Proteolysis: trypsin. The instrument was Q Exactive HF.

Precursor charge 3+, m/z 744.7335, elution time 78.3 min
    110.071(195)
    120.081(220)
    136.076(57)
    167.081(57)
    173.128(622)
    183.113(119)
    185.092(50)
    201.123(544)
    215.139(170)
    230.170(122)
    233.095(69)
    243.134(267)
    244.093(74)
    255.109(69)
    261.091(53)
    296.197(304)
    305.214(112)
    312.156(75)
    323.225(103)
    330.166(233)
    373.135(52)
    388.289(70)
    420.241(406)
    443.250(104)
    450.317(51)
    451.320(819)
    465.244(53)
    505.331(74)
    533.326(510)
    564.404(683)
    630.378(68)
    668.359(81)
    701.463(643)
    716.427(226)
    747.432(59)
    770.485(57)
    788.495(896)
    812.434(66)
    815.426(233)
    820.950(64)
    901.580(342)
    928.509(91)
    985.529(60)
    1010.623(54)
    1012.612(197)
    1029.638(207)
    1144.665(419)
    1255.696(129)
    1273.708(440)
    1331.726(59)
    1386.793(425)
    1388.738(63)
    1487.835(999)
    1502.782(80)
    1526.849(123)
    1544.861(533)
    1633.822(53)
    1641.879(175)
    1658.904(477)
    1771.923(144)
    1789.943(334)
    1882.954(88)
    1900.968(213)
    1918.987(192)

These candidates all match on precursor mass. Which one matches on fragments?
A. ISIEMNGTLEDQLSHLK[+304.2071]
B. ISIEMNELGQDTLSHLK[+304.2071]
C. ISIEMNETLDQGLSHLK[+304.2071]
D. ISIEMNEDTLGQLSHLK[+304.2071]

It's A: ISIEMNGTLEDQLSHLK[+304.2071].

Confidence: confident
Assigned peaks:
immonium H 110.07
a(2) 173.13
b(2)-H2O 183.11
b(2) 201.12
int(TL) 215.14
int(EM-CO) 233.10
int(IE) 243.13
int(DQ) 244.09
int(EM) 261.09
b(3)-H2O 296.20
whole tag 305.21
int(SIE-H2O) 312.16
int(SIE) 330.17
int(EDQ) 373.14
b(4) 443.25
y(1) 451.32
y(2) 564.40
y(3) 701.46
y(4)-H2O 770.49
y(4) 788.50
y(12)-H2O++ 820.95
y(5) 901.58
y(6)-NH3 1012.61
y(6) 1029.64
y(7) 1144.67
y(8)-H2O 1255.70
y(8) 1273.71
y(9) 1386.79
y(10) 1487.84
y(11)-H2O 1526.85
y(11) 1544.86
y(12)-NH3 1641.88
y(12) 1658.90
y(13)-H2O 1771.92
y(13) 1789.94
y(14)-H2O 1900.97
y(14) 1918.99